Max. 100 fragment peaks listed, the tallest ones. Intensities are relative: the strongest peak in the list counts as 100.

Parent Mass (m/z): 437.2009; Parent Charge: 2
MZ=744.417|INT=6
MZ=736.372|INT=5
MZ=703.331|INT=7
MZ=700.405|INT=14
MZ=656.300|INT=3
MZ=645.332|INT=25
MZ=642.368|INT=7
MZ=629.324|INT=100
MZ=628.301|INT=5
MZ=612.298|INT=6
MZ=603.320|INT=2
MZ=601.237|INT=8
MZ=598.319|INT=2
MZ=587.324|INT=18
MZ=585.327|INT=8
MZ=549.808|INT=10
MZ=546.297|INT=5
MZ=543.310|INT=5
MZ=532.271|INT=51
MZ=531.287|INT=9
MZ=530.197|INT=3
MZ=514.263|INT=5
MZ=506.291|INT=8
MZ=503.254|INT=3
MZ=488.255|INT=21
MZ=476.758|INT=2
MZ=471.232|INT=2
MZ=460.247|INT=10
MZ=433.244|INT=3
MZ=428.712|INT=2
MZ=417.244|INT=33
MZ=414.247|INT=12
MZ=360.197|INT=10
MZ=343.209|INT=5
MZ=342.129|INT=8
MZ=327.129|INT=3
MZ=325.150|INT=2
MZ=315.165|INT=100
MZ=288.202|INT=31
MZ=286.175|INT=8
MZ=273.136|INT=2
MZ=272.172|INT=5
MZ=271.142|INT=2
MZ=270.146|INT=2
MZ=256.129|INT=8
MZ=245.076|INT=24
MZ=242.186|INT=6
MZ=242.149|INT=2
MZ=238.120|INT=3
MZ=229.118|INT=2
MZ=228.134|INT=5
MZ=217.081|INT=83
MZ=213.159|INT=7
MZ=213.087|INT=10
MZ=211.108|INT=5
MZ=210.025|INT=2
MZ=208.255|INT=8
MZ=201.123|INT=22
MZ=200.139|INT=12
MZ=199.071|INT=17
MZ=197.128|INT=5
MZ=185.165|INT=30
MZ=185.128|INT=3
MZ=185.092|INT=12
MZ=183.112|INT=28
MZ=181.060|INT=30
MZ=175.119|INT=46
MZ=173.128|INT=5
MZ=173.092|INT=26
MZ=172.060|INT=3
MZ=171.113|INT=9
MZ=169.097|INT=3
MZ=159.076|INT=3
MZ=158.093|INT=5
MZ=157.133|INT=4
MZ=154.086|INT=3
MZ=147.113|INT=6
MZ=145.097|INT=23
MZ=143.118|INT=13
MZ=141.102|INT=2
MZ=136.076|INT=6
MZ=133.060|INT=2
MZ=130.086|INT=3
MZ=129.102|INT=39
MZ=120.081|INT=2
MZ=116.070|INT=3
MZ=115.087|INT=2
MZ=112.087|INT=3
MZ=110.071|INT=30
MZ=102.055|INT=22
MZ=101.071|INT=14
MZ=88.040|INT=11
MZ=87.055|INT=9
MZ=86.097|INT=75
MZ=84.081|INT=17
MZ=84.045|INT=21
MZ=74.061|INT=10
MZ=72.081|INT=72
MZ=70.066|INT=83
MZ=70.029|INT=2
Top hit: DEPDELR (0.95)
Modifications: none
Formula: C35H56N10O16
Theoretical neutral mass: 872.3876 Da
Share of listed intensity explained: 49%
Bonds covered: 5 of 6
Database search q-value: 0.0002
Precursor neutral mass: 872.387 Da
What each peak is: y(1) at 175.119 | y(2) at 288.202 | y(3) at 417.244 | y(4) at 532.271 | y(5) at 629.324 | y(5)++ at 315.165 | b(2) at 245.076 | b(3) at 342.129 | y(1)-NH3 at 158.093 | y(4)-H2O at 514.263 | y(5)-NH3 at 612.298 | a(1) at 88.040 | a(2) at 217.081 | int. PD-CO at 185.092 | int. PD at 213.087 | immonium P at 70.066 | immonium E-H2O at 84.045 | immonium L/I at 86.097 | immonium E at 102.055 | immonium R-NH3 at 112.087

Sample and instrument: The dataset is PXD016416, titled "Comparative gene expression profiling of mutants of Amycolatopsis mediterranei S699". The sample material stems from Amycolatopsis mediterranei S699. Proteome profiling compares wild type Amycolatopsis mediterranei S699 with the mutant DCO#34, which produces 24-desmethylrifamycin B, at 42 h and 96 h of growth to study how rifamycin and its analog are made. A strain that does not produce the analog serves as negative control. Sample conditions: material: cells. The digestion used trypsin. Acquisition instrument: Q Exactive.